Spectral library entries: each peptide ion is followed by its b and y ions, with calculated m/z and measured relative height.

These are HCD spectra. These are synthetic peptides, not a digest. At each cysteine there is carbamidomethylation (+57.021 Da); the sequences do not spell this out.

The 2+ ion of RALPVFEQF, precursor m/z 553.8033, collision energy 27
(166.086 3179) y1
(219.645 193) b4^2
(228.146 149) b2
(269.179 128) b5^2
(294.145 2375) y2
(341.230 2900) b3
(342.713 1160) b6^2
(407.235 1586) b7^2
(423.187 353) y3
(438.282 169) b4
(471.264 162) b8^2
(537.351 10000) b5
(570.256 267) y4
(684.419 8110) b6
(766.377 632) y6
(813.462 5825) b7
(879.461 23) y7
(941.520 2651) b8

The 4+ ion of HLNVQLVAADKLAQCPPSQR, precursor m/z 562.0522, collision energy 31
(175.119 2588) y1
(244.135 1709) y4^2
(251.150 3040) b2
(292.661 2045) y5^2
(296.664 3452) b5^2
(353.206 2017) b6^2
(365.193 2343) b3
(464.262 3196) b4
(487.262 7324) y4
(584.315 10000) y5
(592.320 7261) b5
(592.814 779) y10^2
(619.333 584) b17^3
(650.327 2520) y11^2
(685.846 2671) y12^2
(705.404 6680) b6
(721.364 8833) y13^2
(744.346 3308) y6
(770.899 3259) y14^2
(827.441 1000) y15^2
(943.441 4094) y8
(1056.526 981) y9

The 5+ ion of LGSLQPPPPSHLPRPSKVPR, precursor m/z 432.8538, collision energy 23
(167.117 94) y4^3
(171.113 272) b2
(175.119 57) y1
(258.145 718) b3
(272.172 63) y2
(371.229 986) b4
(396.244 85) y10^3
(457.605 925) y12^3
(468.791 640) y8^2
(489.956 4753) y13^3
(493.281 48) b14^3
(499.287 699) b5
(522.307 5522) y14^3
(525.333 128) y9^2
(525.632 51) b15^3
(554.658 10000) y15^3
(593.862 74) y10^2
(596.340 154) b6
(597.341 71) b17^3
(597.344 71) y16^3
(637.378 101) y11^2
(683.420 45) y6
(685.904 445) y12^2
(734.431 876) y13^2
(782.957 300) y14^2

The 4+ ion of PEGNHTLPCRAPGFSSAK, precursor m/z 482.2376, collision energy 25
(147.113 570) y1
(218.150 155) y2
(227.103 405) b2
(268.117 953) b5^2
(305.182 61) y3
(318.640 2869) b6^2
(347.182 116) y7^2
(375.182 1390) b7^2
(388.186 83) b10^3
(392.214 63) y4
(393.198 1074) y11^3
(398.167 182) b4
(430.892 192) y12^3
(444.216 77) b12^3
(463.223 160) b13^3
(510.261 266) y14^3
(535.226 540) b5
(540.766 166) y10^2
(541.256 154) b15^3
(548.275 107) y15^3
(567.283 1223) y16^3
(589.293 10000) y11^2
(593.946 143) b17^3
(610.297 2079) y17^3
(636.274 233) b6
(645.835 2030) y12^2
(693.357 138) y7
(696.359 924) y13^2
(749.358 164) b7
(764.394 76) y8
(767.865 87) b14^2
(811.381 111) b15^2
(854.897 155) b16^2

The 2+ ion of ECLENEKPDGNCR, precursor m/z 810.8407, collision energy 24
(290.081 1174) b2
(506.214 3684) y4
(532.207 1024) b4
(545.241 1102) y9^2
(666.304 1398) y11^2
(718.294 10000) y6
(746.319 2825) y12^2
(775.293 1869) b6
(846.389 3083) y7
(903.388 992) b7
(975.431 1219) y8
(1089.474 2927) y9
(1115.467 2010) b9
(1218.517 1015) y10

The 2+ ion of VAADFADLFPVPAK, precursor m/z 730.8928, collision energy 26
(147.113 577) y1
(171.113 5044) b2
(218.150 306) y2
(242.150 1531) b3
(315.203 10000) y3
(357.177 2255) b4
(414.271 321) y4
(479.274 13) y9^2
(504.245 1351) b5
(511.324 4375) y5
(552.808 242) y10^2
(575.282 711) b6
(610.322 66) y11^2
(645.840 227) y12^2
(658.392 2734) y6
(681.359 154) y13^2
(690.309 570) b7
(771.476 1063) y7
(803.393 779) b8
(886.503 2507) y8
(950.462 852) b9
(957.540 3154) y9
(1047.515 175) b10
(1104.609 1500) y10
(1146.583 455) b11
(1219.636 1445) y11
(1243.636 17) b12
(1290.673 1947) y12
(1314.673 53) b13
(1361.710 433) y13

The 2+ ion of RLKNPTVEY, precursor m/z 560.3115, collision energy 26
(182.081 1653) y1
(311.124 1907) y2
(355.719 1033) b6^2
(398.287 674) b3
(405.253 6035) b7^2
(410.192 640) y3
(469.775 10000) b8^2
(512.330 2646) b4
(608.293 1316) y5
(710.431 1886) b6
(809.499 6909) b7
(938.542 1923) b8